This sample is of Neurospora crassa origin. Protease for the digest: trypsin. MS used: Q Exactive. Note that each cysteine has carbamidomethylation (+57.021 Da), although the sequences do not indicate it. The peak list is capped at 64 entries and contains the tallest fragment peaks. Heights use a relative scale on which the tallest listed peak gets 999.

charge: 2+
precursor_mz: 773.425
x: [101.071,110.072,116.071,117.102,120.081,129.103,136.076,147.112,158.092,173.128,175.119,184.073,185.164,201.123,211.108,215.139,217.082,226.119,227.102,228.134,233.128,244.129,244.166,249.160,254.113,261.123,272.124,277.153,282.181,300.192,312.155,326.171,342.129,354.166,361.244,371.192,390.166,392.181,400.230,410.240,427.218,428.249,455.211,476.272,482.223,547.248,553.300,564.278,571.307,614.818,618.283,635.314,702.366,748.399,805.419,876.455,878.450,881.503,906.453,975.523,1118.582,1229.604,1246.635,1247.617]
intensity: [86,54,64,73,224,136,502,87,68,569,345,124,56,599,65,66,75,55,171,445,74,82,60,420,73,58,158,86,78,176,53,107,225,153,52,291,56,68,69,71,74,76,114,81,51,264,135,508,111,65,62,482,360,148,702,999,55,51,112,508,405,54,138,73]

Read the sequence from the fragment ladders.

The precursor ion at m/z 773.425 carries charge 2+, so its neutral mass is 1544.835 Da.

y ladder, read from the C-terminal end, beginning with water plus a proton (19.018):
y1 175.119: +156.101 = R
y 564.278: +389.159 = a gap that this step does not resolve
y 635.314: +71.036 = A
y 748.399: +113.085 = L/I
y 805.419: +57.020 = G
y 876.455: +71.036 = A
y 975.523: +99.068 = V
y 1118.582: +143.059 = E(+14.02)
y 1246.635: +128.053 = Q
Beyond the last y ion, up to the whole peptide (MH+): 299.21 = a gap that this step does not resolve

We read the b series from the N-terminus, starting from a proton (1.007):
b2 201.123: +200.116 = perhaps L/I + S, or T + V (order unknown)
b3 300.192: +99.069 = V
b4 428.249: +128.057 = Q
b5 571.307: +143.058 = E(+14.02)

These singly charged ions give only part of the sequence: [200.116 Da]VQE(+14.02)VAGLA[389.159 Da]R. L = Leu or Ile.

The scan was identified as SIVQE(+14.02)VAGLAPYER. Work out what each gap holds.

The gap of 200.116 is SI, calculated 200.116.
The gap of 389.159 is PYE, calculated 389.159.
Its calculated mass is 1544.820 Da, and the precursor gives 1544.835.

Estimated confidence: 90%
Fragment ions: 876.455 y8, 805.419 y7, 201.123 b2, 173.128 a2, 564.278 y4, 975.523 y9, 136.076 Y immonium, 635.314 y5, 228.134 internal-VQ, 1118.582 y10, 175.119 y1, 371.192 internal-VQE(+14.02), 547.248 y4-NH3, 300.192 b3, 272.124 internal-QE(+14.02), 748.399 y6, 1246.635 y11, 553.300 b5-H2O, 571.307 b5, 101.071 Q immonium, 244.129 internal-QE(+14.02)-CO, 282.181 b3-H2O, 428.249 b4, 233.128 internal-PY-CO, 254.113 internal-QE(+14.02)-H2O, 410.240 b4-H2O, 158.092 y1-NH3, 614.818 y11-H2O(2+), 618.283 y5-NH3, 261.123 internal-PY, 390.166 internal-PYE, 1229.604 y11-NH3